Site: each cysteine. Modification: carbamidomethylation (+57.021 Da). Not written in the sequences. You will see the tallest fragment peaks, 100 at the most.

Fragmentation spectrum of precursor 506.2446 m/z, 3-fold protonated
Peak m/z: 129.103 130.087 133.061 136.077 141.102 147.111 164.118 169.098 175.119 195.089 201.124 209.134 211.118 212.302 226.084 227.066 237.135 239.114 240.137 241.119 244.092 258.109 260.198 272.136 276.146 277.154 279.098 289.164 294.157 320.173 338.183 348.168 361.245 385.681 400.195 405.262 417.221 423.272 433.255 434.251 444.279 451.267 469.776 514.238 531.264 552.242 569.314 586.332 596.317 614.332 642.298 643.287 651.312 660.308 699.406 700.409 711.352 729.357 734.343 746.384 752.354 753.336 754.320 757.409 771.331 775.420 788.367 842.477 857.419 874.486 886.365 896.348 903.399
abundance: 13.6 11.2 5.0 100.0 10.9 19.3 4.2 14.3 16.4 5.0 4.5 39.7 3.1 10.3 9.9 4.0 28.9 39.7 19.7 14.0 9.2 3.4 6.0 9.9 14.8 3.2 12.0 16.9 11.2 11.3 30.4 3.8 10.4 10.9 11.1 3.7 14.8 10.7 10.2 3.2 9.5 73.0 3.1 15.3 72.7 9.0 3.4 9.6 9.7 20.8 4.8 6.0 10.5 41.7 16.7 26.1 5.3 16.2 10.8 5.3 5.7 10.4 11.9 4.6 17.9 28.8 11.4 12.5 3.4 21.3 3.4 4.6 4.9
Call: HTVLYDQENQNR (confidence 0.99)
Modifications: none; Molecular formula: C63H97N21O23; Calculated monoisotopic mass: 1515.7066 Da; Cleavages seen: 10 of 11; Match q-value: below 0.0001; Stretches of unproven order: H1-T2
Interpreted peaks:
136.077  imm. Y
451.267  b_4
531.264  y_4
660.308  y_5
239.114  b_2
338.183  b_3
614.332  b_5
289.164  y_2
175.119  y_1
729.357  b_6
514.238  y_4-NH3
417.221  y_3
279.098  int. YD
788.367  y_6
320.173  b_3-H2O
400.195  y_3-NH3
385.681  y_6-H2O++
423.272  a_4
433.255  b_4-H2O
272.136  y_2-NH3
596.317  b_5-H2O
586.332  a_5
244.092  int. DQ
643.287  y_5-NH3
711.352  b_6-H2O
903.399  y_7
642.298  y_5-H2O
201.124  int. TV
857.419  b_7
258.109  int. QE
886.365  y_7-NH3
277.154  int. LY
211.118  a_2
Looks chimeric with: HVEGEVTLK, charge 2, m/z 506.28; its peaks: y_1 147.111, b_2 237.135, y_2 260.198, y_3 361.245, b_5 552.242, b_6 651.312, b_7 752.354, y_7 775.420, y_8 874.486

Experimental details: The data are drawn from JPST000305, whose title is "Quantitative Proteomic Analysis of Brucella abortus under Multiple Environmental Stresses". The sample was obtained from Brucella abortus. Sample conditions: strain: 104-M; material: cells. enzyme=trypsin. MS/MS acquired on Q Exactive.